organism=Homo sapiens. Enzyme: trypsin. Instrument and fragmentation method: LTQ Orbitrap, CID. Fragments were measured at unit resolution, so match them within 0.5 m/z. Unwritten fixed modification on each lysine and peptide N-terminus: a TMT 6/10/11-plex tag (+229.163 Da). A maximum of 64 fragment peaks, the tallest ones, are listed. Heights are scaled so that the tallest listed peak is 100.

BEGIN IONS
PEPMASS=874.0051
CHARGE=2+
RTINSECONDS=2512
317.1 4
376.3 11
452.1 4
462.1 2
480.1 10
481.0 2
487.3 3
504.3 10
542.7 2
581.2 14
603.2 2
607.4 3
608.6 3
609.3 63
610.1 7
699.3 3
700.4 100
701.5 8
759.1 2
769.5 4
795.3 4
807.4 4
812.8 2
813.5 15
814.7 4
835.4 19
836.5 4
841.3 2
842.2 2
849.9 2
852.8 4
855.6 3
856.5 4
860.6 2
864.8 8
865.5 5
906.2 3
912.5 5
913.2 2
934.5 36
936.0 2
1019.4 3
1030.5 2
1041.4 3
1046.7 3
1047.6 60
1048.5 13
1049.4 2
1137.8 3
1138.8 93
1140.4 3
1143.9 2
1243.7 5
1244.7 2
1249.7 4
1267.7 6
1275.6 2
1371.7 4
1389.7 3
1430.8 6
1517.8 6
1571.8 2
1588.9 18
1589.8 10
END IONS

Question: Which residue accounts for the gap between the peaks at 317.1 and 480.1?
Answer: The separation is 163.0, consistent with tyrosine (Y) at residue mass 163.1.

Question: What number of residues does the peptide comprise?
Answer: It contains 11 residues.

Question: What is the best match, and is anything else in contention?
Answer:
1) SYEPEVIPVQK (near certain)

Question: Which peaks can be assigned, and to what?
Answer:
- 317.1: b1
- 376.3: y1
- 462.1: b2-H2O
- 480.1: b2
- 481.0: b2 isotope
- 487.3: y2-NH3
- 504.3: y2
- 581.2: a3
- 609.3: b3
- 610.1: b3 isotope
- 700.4: y4
- 701.5: y4 isotope
- 807.4: a5
- 813.5: y5
- 835.4: b5
- 836.5: b5 isotope
- 864.8: p-H2O++
- 912.5: y6
- 934.5: b6
- 1019.4: a7
- 1030.5: b7-NH3
- 1047.6: b7
- 1048.5: b7 isotope
- 1138.8: y8
- 1243.7: b9
- 1244.7: b9 isotope
- 1249.7: y9-H2O
- 1267.7: y9
- 1371.7: b10
- 1430.8: y10

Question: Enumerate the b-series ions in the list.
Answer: b1, b2, b3, b5, b6, b7, b9 and b10.

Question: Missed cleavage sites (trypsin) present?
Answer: None were missed.

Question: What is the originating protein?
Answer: Zinc finger protein 292 (ZNF292, O60281), residues 664 to 674.